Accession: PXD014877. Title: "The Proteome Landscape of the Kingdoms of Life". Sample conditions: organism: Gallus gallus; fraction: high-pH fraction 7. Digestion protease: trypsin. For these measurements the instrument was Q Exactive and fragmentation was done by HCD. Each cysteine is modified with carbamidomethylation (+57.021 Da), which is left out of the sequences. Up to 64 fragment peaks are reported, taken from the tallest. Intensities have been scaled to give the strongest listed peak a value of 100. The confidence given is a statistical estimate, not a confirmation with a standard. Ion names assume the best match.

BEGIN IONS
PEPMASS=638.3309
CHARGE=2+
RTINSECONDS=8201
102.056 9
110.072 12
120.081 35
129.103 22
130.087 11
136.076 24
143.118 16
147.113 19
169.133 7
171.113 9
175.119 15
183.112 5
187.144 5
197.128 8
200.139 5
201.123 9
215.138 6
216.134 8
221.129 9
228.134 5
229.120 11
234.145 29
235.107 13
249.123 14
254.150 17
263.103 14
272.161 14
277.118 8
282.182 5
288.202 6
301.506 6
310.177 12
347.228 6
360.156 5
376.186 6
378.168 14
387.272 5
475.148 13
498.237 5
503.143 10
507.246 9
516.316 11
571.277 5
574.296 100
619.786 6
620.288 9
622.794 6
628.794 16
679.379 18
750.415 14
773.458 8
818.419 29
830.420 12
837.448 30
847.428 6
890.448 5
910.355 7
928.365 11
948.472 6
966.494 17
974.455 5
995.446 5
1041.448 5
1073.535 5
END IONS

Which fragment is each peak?
y1 at 175.119; y2 at 288.202; y3 at 387.272; y4 at 516.316; y5 at 679.379; y6 at 750.415; y7 at 837.448; y8 at 966.494; b3 at 310.177; y8-H2O at 948.472; a2 at 183.112; a3 at 282.182; immonium E at 102.056; immonium Y at 136.076

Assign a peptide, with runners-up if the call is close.
  (-17.03)-QVVESAYEVIR, very strong, 99%

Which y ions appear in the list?
y1, y2, y3, y4, y5, y6, y7 and y8.

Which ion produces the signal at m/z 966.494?
Peak m/z 966.494 -> y8: the last 8 residues (ESAYEVIR), charge 1+.

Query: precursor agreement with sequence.
Since the calculated m/z is 638.3326, the error works out to -2.7 ppm.

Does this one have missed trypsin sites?
The peptide contains none.